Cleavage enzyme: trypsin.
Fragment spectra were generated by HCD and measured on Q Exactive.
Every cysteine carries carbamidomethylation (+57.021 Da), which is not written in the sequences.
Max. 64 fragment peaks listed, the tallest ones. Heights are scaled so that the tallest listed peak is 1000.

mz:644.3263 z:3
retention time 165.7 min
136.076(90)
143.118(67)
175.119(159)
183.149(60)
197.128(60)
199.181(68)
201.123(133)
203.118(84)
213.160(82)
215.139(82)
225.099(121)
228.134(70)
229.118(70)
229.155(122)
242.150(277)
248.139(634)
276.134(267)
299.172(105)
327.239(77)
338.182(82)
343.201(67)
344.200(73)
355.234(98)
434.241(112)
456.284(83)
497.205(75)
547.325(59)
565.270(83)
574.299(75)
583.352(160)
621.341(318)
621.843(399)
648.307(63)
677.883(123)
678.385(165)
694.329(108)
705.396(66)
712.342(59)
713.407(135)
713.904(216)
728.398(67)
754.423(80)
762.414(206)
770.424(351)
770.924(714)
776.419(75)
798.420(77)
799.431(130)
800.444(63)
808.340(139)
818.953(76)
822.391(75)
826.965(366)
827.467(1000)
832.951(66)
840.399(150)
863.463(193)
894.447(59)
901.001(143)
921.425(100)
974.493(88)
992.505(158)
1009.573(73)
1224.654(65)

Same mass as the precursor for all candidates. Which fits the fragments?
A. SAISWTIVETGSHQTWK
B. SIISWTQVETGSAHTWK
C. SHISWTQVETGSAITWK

SHISWTQVETGSAITWK, labeled C.

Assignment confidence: 0.99
What each peak is: b2+ (225.099), b3+ (338.182), y3+ (434.241), y4+ (547.325), b12-H2O++ (648.307), b6-H2O+ (694.329), y6+ (705.396), b6+ (712.342), y7+ (762.414), b7-H2O+ (822.391), b7+ (840.399), y8+ (863.463), y9-H2O+ (974.493), y9+ (992.505)